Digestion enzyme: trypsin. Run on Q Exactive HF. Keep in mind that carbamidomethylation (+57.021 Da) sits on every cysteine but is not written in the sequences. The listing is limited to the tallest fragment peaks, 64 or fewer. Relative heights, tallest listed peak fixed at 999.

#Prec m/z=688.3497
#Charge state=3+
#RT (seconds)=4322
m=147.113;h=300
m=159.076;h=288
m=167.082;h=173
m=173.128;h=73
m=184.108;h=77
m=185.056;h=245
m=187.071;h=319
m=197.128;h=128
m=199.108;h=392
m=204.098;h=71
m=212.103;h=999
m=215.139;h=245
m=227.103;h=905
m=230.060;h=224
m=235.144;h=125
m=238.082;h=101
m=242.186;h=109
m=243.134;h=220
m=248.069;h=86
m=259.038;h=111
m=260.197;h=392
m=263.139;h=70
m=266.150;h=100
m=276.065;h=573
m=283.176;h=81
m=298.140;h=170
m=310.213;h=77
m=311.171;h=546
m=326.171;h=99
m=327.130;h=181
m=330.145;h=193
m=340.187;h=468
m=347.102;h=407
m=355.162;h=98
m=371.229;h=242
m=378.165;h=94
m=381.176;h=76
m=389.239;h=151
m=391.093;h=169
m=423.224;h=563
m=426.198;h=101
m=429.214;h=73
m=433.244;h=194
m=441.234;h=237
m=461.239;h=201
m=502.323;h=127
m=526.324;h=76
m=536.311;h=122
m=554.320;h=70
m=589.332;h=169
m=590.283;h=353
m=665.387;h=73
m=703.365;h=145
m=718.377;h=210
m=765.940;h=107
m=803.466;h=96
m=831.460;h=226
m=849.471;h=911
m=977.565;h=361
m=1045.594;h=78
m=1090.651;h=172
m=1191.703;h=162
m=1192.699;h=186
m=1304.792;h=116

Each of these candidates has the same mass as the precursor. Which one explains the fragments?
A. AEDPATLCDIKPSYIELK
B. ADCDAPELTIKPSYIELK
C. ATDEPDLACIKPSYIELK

B, that is, ADCDAPELTIKPSYIELK. Match counts for b and y ions: 8 for A, 13 for B and 8 for C.

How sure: confident
Peak identities:
  849.47 y7
  340.19 int(PEL)
  347.10 b3
  260.20 y2
  977.57 y8
  590.28 int(PSYIE)
  187.07 b2
  147.11 y1
  159.08 a2
  371.23 y3-18
  441.23 int(PELT)
  831.46 y7-18
  461.24 int(PSYI)
  1192.70 y10 13C
  1090.65 y9
  298.14 int(APE)
  391.09 int(DCD)
  1191.70 y10
  389.24 y3
  703.37 int(PSYIEL)
  502.32 y4
  1304.79 y11
  242.19 y2-18
  765.94 y13^2
  665.39 y5
  554.32 int(PELTI)